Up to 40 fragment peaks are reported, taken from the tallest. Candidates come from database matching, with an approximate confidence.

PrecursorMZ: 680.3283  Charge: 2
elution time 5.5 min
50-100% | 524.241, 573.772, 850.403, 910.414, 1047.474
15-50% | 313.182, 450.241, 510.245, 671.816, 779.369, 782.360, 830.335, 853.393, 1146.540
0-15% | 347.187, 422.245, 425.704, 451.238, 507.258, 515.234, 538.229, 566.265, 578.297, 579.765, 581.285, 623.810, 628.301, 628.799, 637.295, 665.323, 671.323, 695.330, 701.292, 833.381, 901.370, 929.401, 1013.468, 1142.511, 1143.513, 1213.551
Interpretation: NVVHGASNAYEAK
Match probability: 99%
Modifications: none | Precursor mass error: -11.6 ppm | Matched intensity: 84% | Bonds covered: 11 of 12 | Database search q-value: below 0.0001 | Neutral mass: 1358.642 Da
Peak assignments: 347.187 is y(3) | 510.245 is y(4) | 581.285 is y(5) | 695.330 is y(6) | 782.360 is y(7) | 853.393 is y(8) | 910.414 is y(9) | 1047.474 is y(10) | 524.241 is y(10)(2+) | 1146.540 is y(11) | 573.772 is y(11)(2+) | 313.182 is b(3) | 450.241 is b(4) | 507.258 is b(5) | 578.297 is b(6) | 665.323 is b(7) | 779.369 is b(8) | 850.403 is b(9) | 425.704 is b(9)(2+) | 1013.468 is b(10) | 1142.511 is b(11) | 1213.551 is b(12) | 515.234 is y(10)-H2O(2+) | 833.381 is b(9)-NH3 | 422.245 is a(4) | 671.323 is prec-H2O(2+) | 671.816 is prec-NH3(2+) | 1143.513 is b(11) isotope

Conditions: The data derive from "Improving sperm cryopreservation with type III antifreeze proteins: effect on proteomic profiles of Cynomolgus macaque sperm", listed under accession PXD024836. The study asks how antifreeze protein III (AFP III) protects cynomolgus macaque sperm during cryopreservation. Sperm proteomes of three groups were compared: fresh sperm, sperm frozen-thawed without AFP III, and sperm frozen-thawed with 0.1 µg/ml AFP III. Conditions of this sample: organism: Macaca fascicularis; material: sperm. Protein cleavage by trypsin. The spectra were recorded on timsTOF Pro.